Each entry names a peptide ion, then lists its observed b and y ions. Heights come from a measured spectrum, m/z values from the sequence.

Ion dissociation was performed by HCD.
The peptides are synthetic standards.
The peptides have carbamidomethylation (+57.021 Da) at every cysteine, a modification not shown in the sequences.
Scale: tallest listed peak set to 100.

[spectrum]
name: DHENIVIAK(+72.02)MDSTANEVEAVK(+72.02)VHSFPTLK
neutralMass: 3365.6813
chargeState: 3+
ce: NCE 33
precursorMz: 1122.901
M/Z	Intensity	Annotation
147.113	12.3	y1+
253.093	71.3	b2+
260.197	11.8	y2+
361.245	6.2	y3+
382.136	47.1	b3+
415.232	6.9	y7++
458.297	66.2	y4+
496.179	73.3	b4+
546.788	5.3	b9++
564.824	10.2	y9++
605.366	17.8	y5+
609.263	100.0	b5+
614.358	3.3	y10++
649.877	2.8	y11++
669.822	2.3	b11++
692.398	29.4	y6+
708.331	93.3	b6+
713.338	4.4	b12++
714.398	3.1	y12++
763.932	4.2	y13++
821.415	66.5	b7+
828.454	1.9	y14++
829.457	61.0	y7+
885.475	2.9	y15++
892.452	45.8	b8+
920.923	9.4	b16++
928.525	35.9	y8+
971.518	5.3	y17++
1015.034	2.8	y18++
1072.547	2.8	y19++
1092.568	36.0	b9+
1128.641	43.8	y9+
1138.067	2.5	y20++
1223.609	14.0	b10+
1227.710	26.8	y10+
1238.125	4.7	y21++
1273.644	8.0	y22++
1298.747	32.6	y11+
1330.186	4.5	y23++
1338.636	11.1	b11+
1379.720	4.5	y24++
1425.668	3.2	b12+
1427.789	44.6	y12+
1526.858	18.8	y13+
1655.900	7.1	y14+
1769.943	10.8	y15+
1840.980	5.7	y16+

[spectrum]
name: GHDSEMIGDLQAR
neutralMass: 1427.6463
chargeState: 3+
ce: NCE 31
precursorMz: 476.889
M/Z	Intensity	Annotation
175.119	19.4	y1+
195.088	12.4	b2+
244.153	4.4	y4++
246.156	25.8	y2+
263.598	1.2	b5++
310.115	10.2	b3+
374.215	13.3	y3+
385.661	0.7	b7++
386.719	0.5	y7++
397.147	5.9	b4+
452.239	0.2	y8++
487.299	32.5	y4+
526.189	22.9	b5+
560.277	0.7	y10++
602.326	17.0	y5+
657.230	48.5	b6+
659.347	100.0	y6+
770.314	5.5	b7+
772.431	4.7	y7+
827.335	3.6	b8+
942.362	2.8	b9+

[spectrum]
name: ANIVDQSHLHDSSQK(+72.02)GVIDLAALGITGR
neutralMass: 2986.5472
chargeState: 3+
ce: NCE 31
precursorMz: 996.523
M/Z	Intensity	Annotation
175.119	65.3	y1+
186.087	53.6	b2+
232.140	9.8	y2+
299.171	73.6	b3+
333.188	32.4	y3+
446.272	28.5	y4+
503.294	57.7	y5+
513.267	44.5	b5+
615.797	3.1	b11++
616.378	7.6	y6+
628.372	5.3	y13++
659.313	11.6	b12++
687.415	75.7	y7+
728.430	4.1	y14++
758.452	32.0	y8+
766.858	68.7	b14++
865.416	5.7	b8+
866.916	32.7	b15++
871.536	40.5	y9+
895.427	100.0	b16++
944.961	56.8	b17++
978.500	30.3	b9+
986.563	56.5	y10+
1059.016	9.2	b19++
1062.076	10.5	y20++
1099.647	96.4	y11+
1115.559	6.3	b20++
1115.559	6.3	b10+
1130.606	22.6	y21++
1174.122	32.9	y22++
1198.715	18.6	y12+
1230.586	7.9	b11+
1255.737	37.9	y13+
1295.665	9.6	y24++
1345.199	14.0	y25++
1378.714	4.3	b26++
1404.650	4.4	b13+
1455.853	10.2	y14+
1458.762	16.8	y27++
1532.709	31.7	b14+
1789.846	8.4	b16+
1888.915	1.7	b17+

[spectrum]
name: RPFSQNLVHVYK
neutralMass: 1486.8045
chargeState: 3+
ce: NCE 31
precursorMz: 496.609
M/Z	Intensity	Annotation
147.113	100.0	y1+
254.161	23.2	b2+
273.655	13.0	y4++
308.664	2.0	b5++
310.176	21.1	y2+
323.190	9.5	y5++
365.685	10.0	b6++
379.732	3.4	y6++
401.230	22.2	b3+
409.245	15.5	y3+
422.227	5.0	b7++
436.753	1.0	y7++
471.761	0.5	b8++
488.262	34.2	b4+
540.291	13.3	b9++
544.298	2.2	y9++
546.303	46.6	y4+
589.825	3.4	b10++
616.320	24.7	b5+
645.372	37.1	y5+
730.363	41.3	b6+
758.456	14.5	y6+
843.447	15.2	b7+
872.499	5.0	y7+
942.516	8.4	b8+
1000.557	0.8	y8+
1079.574	2.7	b9+
1087.589	0.3	y9+

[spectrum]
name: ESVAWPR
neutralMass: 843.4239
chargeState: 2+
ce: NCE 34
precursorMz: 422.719
M/Z	Intensity	Annotation
175.119	65.0	y1+
217.082	3.4	b2+
272.172	80.3	y2+
458.251	40.6	y3+
529.288	100.0	y4+
628.357	32.6	y5+
715.389	9.3	y6+

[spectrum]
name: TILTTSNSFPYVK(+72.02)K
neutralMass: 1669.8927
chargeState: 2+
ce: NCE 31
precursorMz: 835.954
M/Z	Intensity	Annotation
147.113	33.0	y1+
215.139	100.0	b2+
328.223	16.3	b3+
347.229	42.5	y2+
429.271	5.5	b4+
446.297	15.2	y3+
571.298	5.6	y9++
617.350	0.8	b6+
706.413	76.0	y5+
728.888	3.6	y12++
785.430	4.1	y13++
853.482	23.4	y6+
940.514	18.1	y7+
965.494	0.6	b9+
1054.557	12.1	y8+
1062.547	7.8	b10+
1141.589	27.4	y9+
1225.610	2.4	b11+
1242.636	20.7	y10+
1324.678	0.5	b12+
1343.684	21.5	y11+
1456.768	6.7	y12+

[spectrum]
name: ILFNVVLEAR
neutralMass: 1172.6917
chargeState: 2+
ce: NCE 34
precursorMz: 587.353
M/Z	Intensity	Annotation
175.119	15.8	y1+
375.199	64.6	y3+
474.269	35.7	y8++
488.283	25.4	y4+
488.287	25.4	b4+
587.351	100.0	y5+
587.355	100.0	b5+
686.420	52.7	y6+
686.424	52.7	b6+
799.508	33.0	b7+

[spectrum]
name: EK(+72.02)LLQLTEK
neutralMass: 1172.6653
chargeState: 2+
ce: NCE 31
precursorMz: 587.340
M/Z	Intensity	Annotation
147.113	80.4	y1+
276.155	12.4	y2+
330.166	41.3	b2+
377.203	31.0	y3+
443.250	14.0	b3+
490.287	42.7	y4+
522.819	1.6	y8++
556.334	3.8	b4+
618.346	39.7	y5+
731.430	72.4	y6+
797.477	3.7	b6+
844.514	100.0	y7+
1027.567	0.9	b8+
1044.630	1.5	y8+